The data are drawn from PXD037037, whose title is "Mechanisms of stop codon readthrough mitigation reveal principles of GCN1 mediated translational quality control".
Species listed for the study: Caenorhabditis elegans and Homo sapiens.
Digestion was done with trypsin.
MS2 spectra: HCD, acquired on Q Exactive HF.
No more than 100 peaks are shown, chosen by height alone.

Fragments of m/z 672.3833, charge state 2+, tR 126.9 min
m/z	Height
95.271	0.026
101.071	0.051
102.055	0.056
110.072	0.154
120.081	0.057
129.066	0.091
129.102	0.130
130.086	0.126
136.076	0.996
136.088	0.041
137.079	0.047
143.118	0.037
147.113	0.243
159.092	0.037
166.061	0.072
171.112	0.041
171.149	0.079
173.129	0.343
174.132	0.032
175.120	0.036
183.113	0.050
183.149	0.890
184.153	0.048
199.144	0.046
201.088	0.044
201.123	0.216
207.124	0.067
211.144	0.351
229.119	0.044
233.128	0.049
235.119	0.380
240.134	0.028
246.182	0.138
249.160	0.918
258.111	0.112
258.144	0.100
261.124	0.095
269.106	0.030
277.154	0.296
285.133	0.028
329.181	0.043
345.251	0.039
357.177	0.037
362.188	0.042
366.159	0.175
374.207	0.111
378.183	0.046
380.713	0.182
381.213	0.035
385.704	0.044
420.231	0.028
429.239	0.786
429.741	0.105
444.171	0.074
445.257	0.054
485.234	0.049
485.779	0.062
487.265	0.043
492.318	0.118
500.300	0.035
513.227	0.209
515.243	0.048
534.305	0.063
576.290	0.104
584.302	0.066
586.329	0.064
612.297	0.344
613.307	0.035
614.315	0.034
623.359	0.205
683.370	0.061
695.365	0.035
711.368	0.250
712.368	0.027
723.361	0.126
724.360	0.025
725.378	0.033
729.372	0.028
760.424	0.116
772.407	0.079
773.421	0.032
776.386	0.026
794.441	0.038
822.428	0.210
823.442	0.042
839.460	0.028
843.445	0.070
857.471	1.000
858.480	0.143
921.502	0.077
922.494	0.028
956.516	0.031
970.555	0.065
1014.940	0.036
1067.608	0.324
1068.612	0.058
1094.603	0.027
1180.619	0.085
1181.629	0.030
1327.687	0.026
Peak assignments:
147.113: y1 +K
246.182: y2 +V
345.251: y3 +V
492.318: y4 +F
623.359: y5 +M
760.424: y6 +H
380.713: y6++
857.471: y7 +P
429.239: y7++
970.555: y8 +L
485.779: y8++
1067.608: y9 +P
534.305: y9++
277.154: b2 +IY
374.207: b3 +P
129.102: y1-H2O
130.086: y1-NH3
249.160: a2
171.149: internal VV-CO
183.149: internal PL-CO
199.144: internal VV
207.124: internal PH-CO
211.144: internal PL
233.128: internal YP-CO
235.119: internal PH
261.124: internal YP
269.106: internal HM
366.159: internal PHM
378.183: internal MFV
445.257: internal PLPH
513.227: internal PHMF
515.243: internal HMFV
612.297: internal PHMFV
711.368: internal PHMFVV
723.361: internal PLPHMF
110.072: Imm-H
120.081: Imm-F
136.076: Imm-Y
137.079: Imm-Y isotope
184.153: internal PL-CO isotope
381.213: y6++ isotope
429.741: y7++ isotope
613.307: internal PHMFV isotope
712.368: internal PHMFVV isotope
724.360: internal PLPHMF isotope
858.480: y7 isotope
1068.612: y9 isotope
Peptide call: IYPLPHMFVVK
Estimated confidence: confident
Mods: none; Monoisotopic mass: 1342.7472 Da; Share of listed intensity explained: 76%; Bond coverage: 9 of 10; Observed mass: 1342.752 Da; Residues whose order the peaks leave open: I1-Y2